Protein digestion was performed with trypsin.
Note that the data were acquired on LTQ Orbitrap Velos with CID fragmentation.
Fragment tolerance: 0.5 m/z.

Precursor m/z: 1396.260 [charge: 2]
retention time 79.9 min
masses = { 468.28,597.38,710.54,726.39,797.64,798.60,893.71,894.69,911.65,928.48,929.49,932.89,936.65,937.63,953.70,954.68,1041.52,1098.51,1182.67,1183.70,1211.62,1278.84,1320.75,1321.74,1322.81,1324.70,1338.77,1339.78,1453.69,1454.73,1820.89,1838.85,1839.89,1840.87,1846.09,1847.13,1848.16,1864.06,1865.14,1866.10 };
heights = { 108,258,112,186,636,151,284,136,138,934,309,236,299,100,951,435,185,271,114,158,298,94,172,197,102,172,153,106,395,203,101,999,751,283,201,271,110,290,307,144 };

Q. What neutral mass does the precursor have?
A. Computed: 2790.505 Da. Method: (m/z − 1.00728) × 2.

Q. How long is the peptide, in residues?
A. It contains 23 residues.

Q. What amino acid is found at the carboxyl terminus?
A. Residue: arginine (R).

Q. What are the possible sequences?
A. [+304.2054]-YEESDLGLLEGGVGDSRLPLVLR
Est. probability: 0.99

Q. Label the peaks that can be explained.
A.
b1: 468.28
y5 or b2: 597.38
y6: 710.54
b3: 726.39
b5: 928.48
b5 isotope: 929.49
y18++: 932.89
y8-NH3: 936.65
y8-NH3 isotope: 937.63
y8: 953.70
y8 isotope: 954.68
b6: 1041.52
b7: 1098.51
a8: 1183.70
b8: 1211.62
y13-H2O: 1320.75
y13-NH3: 1321.74
y13-NH3 isotope: 1322.81
b9: 1324.70
y13: 1338.77
y13 isotope: 1339.78
b10: 1453.69
b10 isotope: 1454.73
b15-H2O: 1820.89
b15: 1838.85
b15 isotope: 1839.89
y18-H2O: 1846.09
y18-NH3: 1847.13
y18-NH3 isotope: 1848.16
y18: 1864.06
y18 isotope: 1865.14

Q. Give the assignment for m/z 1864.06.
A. m/z 1864.06 = y18; the last 18 residues (LGLLEGGVGDSRLPLVLR), charge 1+.

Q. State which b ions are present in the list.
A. b1, b3, b5, b6, b7, b8, b9, b10 and b15.